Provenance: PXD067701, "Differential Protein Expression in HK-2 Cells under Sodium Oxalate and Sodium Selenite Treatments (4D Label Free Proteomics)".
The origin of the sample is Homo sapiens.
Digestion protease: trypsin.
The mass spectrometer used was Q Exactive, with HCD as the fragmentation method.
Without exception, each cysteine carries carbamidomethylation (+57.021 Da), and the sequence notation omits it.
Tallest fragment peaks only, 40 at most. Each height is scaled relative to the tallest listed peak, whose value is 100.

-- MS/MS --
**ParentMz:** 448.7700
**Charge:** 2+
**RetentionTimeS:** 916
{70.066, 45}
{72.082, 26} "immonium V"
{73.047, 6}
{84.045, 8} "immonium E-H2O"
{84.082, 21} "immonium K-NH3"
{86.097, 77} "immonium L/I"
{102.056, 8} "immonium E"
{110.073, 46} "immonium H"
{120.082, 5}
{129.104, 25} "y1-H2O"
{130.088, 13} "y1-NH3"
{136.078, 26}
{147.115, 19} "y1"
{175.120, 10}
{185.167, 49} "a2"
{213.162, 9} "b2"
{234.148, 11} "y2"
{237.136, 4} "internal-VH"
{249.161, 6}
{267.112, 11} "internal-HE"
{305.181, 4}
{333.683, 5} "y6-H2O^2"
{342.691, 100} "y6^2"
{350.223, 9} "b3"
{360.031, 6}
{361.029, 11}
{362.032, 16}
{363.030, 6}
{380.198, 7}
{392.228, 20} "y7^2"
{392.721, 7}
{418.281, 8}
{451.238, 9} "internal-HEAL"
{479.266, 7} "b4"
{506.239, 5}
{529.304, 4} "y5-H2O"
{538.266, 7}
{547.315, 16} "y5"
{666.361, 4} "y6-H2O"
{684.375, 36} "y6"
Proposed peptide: LVHEALSK [55%] or LVEHALSK [15%]
Two adjacent residues could be the other way round.